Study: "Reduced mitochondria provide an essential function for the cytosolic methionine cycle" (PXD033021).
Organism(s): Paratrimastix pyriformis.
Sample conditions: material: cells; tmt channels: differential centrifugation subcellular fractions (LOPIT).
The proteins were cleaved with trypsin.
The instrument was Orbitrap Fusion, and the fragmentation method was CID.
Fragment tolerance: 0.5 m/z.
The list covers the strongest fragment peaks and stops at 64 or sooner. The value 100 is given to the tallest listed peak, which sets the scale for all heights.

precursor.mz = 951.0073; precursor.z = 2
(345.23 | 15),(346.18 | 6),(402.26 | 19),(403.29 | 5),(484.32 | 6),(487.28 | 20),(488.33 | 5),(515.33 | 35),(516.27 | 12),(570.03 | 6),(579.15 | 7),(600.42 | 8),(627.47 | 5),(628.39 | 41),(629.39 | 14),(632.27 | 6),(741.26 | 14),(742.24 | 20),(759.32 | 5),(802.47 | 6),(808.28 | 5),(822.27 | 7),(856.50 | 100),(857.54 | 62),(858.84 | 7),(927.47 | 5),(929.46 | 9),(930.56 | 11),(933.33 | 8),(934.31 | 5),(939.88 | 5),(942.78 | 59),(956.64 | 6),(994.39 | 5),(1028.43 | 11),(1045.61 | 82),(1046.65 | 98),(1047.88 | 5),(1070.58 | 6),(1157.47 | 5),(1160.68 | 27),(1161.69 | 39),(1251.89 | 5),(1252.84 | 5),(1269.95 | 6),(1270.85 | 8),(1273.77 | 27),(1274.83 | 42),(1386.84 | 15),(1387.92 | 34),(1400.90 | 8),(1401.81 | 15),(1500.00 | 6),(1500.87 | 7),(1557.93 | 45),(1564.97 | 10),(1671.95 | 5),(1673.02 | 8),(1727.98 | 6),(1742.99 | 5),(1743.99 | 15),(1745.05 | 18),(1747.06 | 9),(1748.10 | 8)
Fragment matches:
632.27	y4
1045.61	y8
1160.68	y9
1273.77	y10
1386.84	y11
1500.00	y12
345.23	b1
402.26	b2
515.33	b3
628.39	b4
741.26	b5
856.50	b6
1269.95	b10
1400.90	b11
484.32	y3-NH3
929.46	y7-NH3
1028.43	y8-NH3
1251.89	b10-H2O
1252.84	b10-NH3
487.28	a3
600.42	a4
403.29	b2 M+1
516.27	b3 M+1
629.39	b4 M+1
857.54	b6 M+1
Possible identities:
#1 [+229.1629]-DGLLLDVNSLMYYR (confidence 99%)
Molecular formula: C83[13C]4H138N19[15N]O25S
Precursor error: +1.7 ppm
Intensity explained: 49%
Backbone bonds with an ion: 8 of 13
From protein: SPFH domain/Band 7 family protein (PAPYR_3685, A0ABQ8UNB1)
Location: 107-120
Taxon: Paratrimastix pyriformis
Observed mass: 1900.000 Da
Order taken from the database: V7-L10, Y12-R14